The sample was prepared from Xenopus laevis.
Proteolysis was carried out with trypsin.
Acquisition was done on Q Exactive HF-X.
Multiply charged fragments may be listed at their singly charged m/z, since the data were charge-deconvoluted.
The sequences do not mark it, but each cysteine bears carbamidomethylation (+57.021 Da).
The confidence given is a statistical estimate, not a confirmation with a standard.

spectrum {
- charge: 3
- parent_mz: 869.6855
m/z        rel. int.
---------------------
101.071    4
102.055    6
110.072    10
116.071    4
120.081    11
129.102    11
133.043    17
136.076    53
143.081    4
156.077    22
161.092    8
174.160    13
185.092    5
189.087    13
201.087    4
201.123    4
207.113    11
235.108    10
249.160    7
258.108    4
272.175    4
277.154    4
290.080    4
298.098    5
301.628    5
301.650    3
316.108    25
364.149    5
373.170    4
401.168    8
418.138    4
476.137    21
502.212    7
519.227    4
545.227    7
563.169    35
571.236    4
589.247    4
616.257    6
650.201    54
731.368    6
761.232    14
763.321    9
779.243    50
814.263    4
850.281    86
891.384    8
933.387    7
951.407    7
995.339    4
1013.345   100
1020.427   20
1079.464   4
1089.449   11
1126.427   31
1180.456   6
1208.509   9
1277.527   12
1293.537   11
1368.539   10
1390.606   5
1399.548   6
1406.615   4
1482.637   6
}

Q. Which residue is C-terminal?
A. H (histidine).

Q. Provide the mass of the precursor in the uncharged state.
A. Using (m/z − 1.00728) × 3, the mass is 2606.035 Da.

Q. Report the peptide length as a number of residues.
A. Length: 22 residues.

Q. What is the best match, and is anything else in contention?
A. STPSSETNFQECLLYAESSCCH
Chance of being right: 0.99

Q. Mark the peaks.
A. 101.071 [immonium Q]; 102.055 [immonium E]; 110.072 [immonium H]; 120.081 [immonium F]; 133.043 [immonium C(cam)]; 136.076 [immonium Y]; 156.077 [y1]; 161.092 [a2]; 185.092 [internal-PS]; 189.087 [b2]; 201.087 [internal-AE]; 207.113 [internal-YA-CO]; 235.108 [internal-YA]; 249.160 [internal-LY-CO]; 258.108 [internal-QE]; 277.154 [internal-LY]; 290.080 [internal-EC]; 298.098 [y2-H2O]; 316.108 [y2]; 364.149 [internal-YAE]; 373.170 [b4]; 401.168 [internal-PSSE]; 418.138 [internal-QEC]; 476.137 [y3]; 502.212 [internal-PSSET]; 563.169 [y4]; 571.236 [b6-H2O]; 589.247 [b6]; 616.257 [internal-PSSETN]; 650.201 [y5]; 761.232 [y6-H2O]; 779.243 [y6]; 850.281 [y7]; 933.387 [b9-H2O]; 951.407 [b9]; 995.339 [y8-H2O]; 1013.345 [y8]; 1079.464 [b10]; 1126.427 [y9]; 1208.509 [b11]; 1368.539 [b12]; 1399.548 [y11]

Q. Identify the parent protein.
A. IZUMO1 receptor, JUNO L homeolog precursor (izumo1r.L, Q6GPF7), residues 30 to 51; it is shared, with other genes numbering 2.

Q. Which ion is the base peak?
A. The peak at m/z 1013.345 is the ion y8, which here means the last 8 residues (YAESSCCH), charge 1+.

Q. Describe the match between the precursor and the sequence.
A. Error -0.5 ppm vs. calculated m/z 869.6859.

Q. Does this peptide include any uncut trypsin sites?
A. No, none.